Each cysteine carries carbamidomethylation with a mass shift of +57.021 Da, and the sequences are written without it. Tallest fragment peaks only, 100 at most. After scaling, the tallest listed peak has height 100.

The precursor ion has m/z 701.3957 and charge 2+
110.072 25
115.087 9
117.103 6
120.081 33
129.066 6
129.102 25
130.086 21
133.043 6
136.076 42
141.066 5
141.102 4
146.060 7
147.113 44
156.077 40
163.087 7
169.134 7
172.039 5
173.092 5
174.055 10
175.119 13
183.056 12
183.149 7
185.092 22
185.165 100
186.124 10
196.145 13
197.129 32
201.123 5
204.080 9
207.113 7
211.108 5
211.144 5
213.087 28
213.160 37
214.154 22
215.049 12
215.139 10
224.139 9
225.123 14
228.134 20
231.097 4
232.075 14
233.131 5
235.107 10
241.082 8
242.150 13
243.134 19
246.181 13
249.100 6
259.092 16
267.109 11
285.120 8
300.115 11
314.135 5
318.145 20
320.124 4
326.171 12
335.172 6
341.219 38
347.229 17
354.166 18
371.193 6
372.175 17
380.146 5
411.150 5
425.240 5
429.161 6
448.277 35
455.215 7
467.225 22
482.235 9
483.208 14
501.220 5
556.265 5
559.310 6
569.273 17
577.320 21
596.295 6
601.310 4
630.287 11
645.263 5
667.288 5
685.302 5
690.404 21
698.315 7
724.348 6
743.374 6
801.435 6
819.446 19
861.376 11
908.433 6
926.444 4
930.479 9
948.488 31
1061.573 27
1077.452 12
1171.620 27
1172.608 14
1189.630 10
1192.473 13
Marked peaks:
185.165 a(2)
147.113 y(1)
341.219 b(3)
213.160 b(2)
448.277 y(4)
948.488 y(8)
1061.573 y(9)
1171.620 y(10)-H2O
129.102 y(1)-H2O
130.086 y(1)-NH3
577.320 y(5)
690.404 y(6)
819.446 y(7)
354.166 int(LEE-H2O)
347.229 y(3)
372.175 int(LEE)
1172.608 y(10)-NH3
246.181 y(2)
1189.630 y(10)
930.479 y(8)-H2O
559.310 y(5)-H2O
801.435 y(7)-H2O
371.193 int(QLE)
501.220 int(EELE)
Assignment: IVQLEELETTVK, very high
PTMs: none
Precursor mass error: +0.4 ppm
Share of listed intensity explained: 40%
Backbone bonds with an ion: 10 of 11
Residues the ladder does not order: I1-V2

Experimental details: Organisms in this study: Spodoptera frugiperda and Trichoplusia ni. Cell pellets lysed by sonication in RapiGest, reduced/alkylated, TCA precipitated, LysC/trypsin digested, HLB desalted, offline high-pH RP fractionation into 10 pooled fractions; nanoLC-MS/MS DDA HCD on Orbitrap Fusion Lumos. Digestion was done with trypsin. Multiply charged fragments may be listed at their singly charged m/z, since the data were charge-deconvoluted.